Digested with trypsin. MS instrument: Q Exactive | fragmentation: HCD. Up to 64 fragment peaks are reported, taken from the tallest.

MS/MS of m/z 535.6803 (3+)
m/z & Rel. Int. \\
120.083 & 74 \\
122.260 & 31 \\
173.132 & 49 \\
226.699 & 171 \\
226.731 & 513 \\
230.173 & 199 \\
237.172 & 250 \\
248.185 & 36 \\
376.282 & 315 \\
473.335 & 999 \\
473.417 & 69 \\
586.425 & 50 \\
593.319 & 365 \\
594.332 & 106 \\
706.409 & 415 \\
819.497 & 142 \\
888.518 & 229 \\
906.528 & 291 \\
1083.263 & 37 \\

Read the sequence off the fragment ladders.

The neutral mass calculated from the precursor m/z 535.6803 and charge 3+ is 1604.019 Da.

Start at 19.018 (water plus a proton) and follow the y series from the C-terminus:
y1 376.282: +357.264 = K(+229.16)
y2 473.335: +97.053 = P
y3 586.425: +113.090 = L/I
Interval from the last y ion to the full peptide (MH+): 1018.60 = an unread stretch

b-ion ladder, read starting at the N-terminus, from a single proton (1.007):
b(n) 593.319: +592.312 = an unread stretch
b(n) 706.409: +113.090 = L/I
b(n) 819.497: +113.088 = L/I
b(n) 906.528: +87.031 = S

Joining the ladders at b 906.528 and y 586.425: 113.08 = L/I

Sequence with mass gaps: [592.312 Da]LLSLLPK[+229.1629]. L = Leu or Ile.

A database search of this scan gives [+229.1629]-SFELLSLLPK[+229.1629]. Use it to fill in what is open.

[+229.1629]-SFE accounts for the 592.312 gap (calc. 592.306).
The peptide's calculated mass is 1603.995 Da.

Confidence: 99%
Fragment matches:
- y2, 473.335
- b4, 706.409
- b3, 593.319
- y1, 376.282
- b6, 906.528
- y2²⁺, 237.172
- b6-H2O, 888.518
- intact tag, 230.173
- b5, 819.497
- b3 iso1, 594.332
- imm(F), 120.083
- y3, 586.425